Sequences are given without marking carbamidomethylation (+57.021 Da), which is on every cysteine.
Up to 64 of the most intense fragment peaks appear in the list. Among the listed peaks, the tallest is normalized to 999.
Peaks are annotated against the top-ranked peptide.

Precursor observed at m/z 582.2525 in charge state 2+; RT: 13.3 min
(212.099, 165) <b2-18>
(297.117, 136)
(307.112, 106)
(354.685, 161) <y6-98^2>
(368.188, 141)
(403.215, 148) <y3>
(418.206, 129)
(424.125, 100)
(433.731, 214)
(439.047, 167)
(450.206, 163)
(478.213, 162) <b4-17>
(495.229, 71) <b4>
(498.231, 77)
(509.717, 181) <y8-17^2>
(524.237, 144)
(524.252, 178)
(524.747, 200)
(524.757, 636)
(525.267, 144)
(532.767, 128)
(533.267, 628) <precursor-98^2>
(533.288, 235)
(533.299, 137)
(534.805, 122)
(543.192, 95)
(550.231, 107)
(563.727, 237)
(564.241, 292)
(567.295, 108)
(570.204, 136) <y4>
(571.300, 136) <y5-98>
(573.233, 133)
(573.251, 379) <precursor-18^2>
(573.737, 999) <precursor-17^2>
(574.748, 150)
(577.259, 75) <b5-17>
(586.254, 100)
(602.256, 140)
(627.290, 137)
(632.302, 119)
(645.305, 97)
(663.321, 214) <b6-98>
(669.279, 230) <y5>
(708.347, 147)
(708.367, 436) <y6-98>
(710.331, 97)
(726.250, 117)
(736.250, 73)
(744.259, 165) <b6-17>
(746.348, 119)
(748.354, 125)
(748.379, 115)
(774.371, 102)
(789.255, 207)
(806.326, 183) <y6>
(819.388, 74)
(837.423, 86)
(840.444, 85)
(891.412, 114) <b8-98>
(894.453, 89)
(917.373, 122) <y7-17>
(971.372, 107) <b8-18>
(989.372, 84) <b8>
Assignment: QTQHVS[Phospho]PMR
Confidence: 99%
PTMs: phosphorylation on S6
Molecular formula: C44H75N16O17PS
Precursor mass error: -4.3 ppm
Share of listed intensity explained: 44%
Bonds covered: 5 of 8
Protein: Elongation factor 1-delta (EEF1D, P29692)
Termini: one end was not made by the enzyme
Residues the ladder does not order: Q1-Q3, P7-M8

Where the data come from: The sample derives from Homo sapiens. Enzymatic digestion was performed using trypsin. Tandem mass spectra were obtained on autoflex.